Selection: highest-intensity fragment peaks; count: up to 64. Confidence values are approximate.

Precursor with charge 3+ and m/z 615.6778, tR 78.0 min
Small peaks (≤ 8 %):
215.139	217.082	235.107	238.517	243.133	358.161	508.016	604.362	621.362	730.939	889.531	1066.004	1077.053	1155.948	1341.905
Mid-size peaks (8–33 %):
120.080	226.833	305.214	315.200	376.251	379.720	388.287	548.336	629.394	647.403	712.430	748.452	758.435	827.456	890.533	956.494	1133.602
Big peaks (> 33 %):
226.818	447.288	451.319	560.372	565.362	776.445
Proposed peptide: [TMTpro]-AALSELEDFNK[TMTpro] - 99%
PTMs: a TMTpro tag on the N-terminus and a TMTpro tag on K11; Formula: C70[13C]14H135N15[15N]4O26; Precursor error: -3.3 ppm; Matched intensity: 74%; Source protein: Methyl-accepting transducer domain-containing protein (B9G79_17005, A0A1Z3NCH8); Residues: 143-153; Measured neutral mass: 1844.012 Da; Order not shown by the fragments: none
Assigned peaks: 120.080: F immonium; 215.139: EL-CO internal; 217.082: SE internal; 243.133: EL internal; 305.214: cleaved tag; 358.161: LED internal; 376.251: b1; 447.288: b2; 451.319: y1; 548.336: y2-NH3; 560.372: b3; 565.362: y2; 629.394: b4-H2O; 647.403: b4; 712.430: y3; 748.452: a5; 758.435: b5-H2O; 776.445: b5; 827.456: y4; 889.531: b6; 956.494: y5; 1133.602: b8

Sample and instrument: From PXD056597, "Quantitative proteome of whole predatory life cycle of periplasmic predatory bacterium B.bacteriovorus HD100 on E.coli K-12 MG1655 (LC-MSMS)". Source species: Bdellovibrio bacteriovorus HD100. Conditions of this sample: strain: HD100 and K-12 MG1655; material: cell pellet; genotype: wild type; medium: Ca/HEPES buffer. The digest was prepared with trypsin. The mass spectrometer was Orbitrap Fusion Lumos.